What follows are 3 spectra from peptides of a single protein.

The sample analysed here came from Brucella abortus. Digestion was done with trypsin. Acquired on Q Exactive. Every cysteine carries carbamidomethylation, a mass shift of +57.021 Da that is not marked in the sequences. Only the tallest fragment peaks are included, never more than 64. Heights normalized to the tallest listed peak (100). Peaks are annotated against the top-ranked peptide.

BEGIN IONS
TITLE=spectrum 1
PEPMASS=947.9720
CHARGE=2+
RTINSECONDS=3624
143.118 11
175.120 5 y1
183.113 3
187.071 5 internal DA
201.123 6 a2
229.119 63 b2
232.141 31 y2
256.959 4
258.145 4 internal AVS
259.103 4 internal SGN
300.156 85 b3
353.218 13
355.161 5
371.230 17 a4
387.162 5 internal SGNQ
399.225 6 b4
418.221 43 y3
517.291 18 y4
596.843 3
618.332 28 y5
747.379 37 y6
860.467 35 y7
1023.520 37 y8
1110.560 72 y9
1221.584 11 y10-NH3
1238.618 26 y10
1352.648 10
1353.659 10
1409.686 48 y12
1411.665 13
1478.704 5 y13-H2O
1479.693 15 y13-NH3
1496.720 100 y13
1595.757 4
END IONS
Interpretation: LDAVSGNQSYIETVWGR, 99%

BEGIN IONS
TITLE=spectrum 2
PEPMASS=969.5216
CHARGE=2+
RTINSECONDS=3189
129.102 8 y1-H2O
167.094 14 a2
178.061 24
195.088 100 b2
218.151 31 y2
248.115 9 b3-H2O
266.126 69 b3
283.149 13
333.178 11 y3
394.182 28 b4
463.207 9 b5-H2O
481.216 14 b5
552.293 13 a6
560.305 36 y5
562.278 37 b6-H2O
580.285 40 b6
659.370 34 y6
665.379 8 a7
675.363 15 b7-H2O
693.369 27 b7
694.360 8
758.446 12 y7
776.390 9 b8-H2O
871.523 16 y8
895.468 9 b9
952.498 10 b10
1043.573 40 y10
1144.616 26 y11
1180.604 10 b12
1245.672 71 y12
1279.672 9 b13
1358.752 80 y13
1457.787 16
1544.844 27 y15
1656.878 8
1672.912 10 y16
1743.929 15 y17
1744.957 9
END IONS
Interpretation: GHAQSVITTGDLVVNLDAK, 99%

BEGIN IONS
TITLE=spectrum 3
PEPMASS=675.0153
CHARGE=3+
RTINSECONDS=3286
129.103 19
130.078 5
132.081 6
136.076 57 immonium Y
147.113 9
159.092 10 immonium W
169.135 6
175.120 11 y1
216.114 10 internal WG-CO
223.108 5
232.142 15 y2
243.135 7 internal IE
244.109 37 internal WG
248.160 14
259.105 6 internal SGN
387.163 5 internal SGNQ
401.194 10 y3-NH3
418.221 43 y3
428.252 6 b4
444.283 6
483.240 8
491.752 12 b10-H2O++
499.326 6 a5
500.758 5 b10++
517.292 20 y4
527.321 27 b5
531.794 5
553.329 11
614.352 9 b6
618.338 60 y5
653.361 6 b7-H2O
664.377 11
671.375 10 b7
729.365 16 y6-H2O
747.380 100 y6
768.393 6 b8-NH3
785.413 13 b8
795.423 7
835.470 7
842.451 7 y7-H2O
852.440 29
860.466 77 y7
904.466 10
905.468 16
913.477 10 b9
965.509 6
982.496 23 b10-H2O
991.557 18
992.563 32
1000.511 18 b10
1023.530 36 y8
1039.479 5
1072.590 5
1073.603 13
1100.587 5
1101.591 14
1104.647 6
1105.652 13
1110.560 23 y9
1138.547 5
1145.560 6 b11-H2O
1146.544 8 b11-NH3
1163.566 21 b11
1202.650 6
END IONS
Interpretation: KLDAVSGNQSYIETVWGR, 99%

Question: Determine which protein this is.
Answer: Cell cycle response regulator CtrA (ctrA, Q9ZHS1).

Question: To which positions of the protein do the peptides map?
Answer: GHAQSVITTGDLVVNLDAK (121-139), KLDAVSGNQSYIETVWGR (200-217), LDAVSGNQSYIETVWGR (201-217).

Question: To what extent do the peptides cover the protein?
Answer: A total of 37 of 232 residues (16%).